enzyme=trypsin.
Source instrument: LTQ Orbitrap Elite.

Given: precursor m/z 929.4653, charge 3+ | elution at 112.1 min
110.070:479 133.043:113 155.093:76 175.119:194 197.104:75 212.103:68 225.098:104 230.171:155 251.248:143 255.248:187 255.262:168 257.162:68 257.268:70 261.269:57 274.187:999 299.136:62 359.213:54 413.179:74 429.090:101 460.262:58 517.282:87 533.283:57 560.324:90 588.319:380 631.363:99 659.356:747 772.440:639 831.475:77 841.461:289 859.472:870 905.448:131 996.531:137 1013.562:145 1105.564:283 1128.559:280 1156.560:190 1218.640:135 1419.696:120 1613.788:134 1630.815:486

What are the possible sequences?
[+229.1629]-ETGAALSHC[+57.0215]PNSNISLC[+57.0215]SGVLDVR
Probability correct: 99%
Runners-up: nothing close

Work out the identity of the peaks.
Imm-H 110.070
Imm-C(cam) 133.043
y_1 175.119
int(SH-CO) 197.104
int(PN) 212.103
int(SH) 225.098
whole tag 230.171
y_2-NH3 257.162
y_2 274.187
int(PNS) 299.136
b_1 359.213
int(PNSN) 413.179
b_2 460.262
b_3 517.282
a_4 560.324
b_4 588.319
a_5 631.363
b_5 659.356
b_6 772.440
a_7 831.475
b_7-H2O 841.461
b_7 859.472
y_8 905.448
b_8 996.531
y_10 1105.564
a_9 1128.559
b_9 1156.560
y_11 1218.640
y_15-NH3 1613.788
y_15 1630.815

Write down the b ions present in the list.
b1, b2, b3, b4, b5, b6, b7, b8 and b9.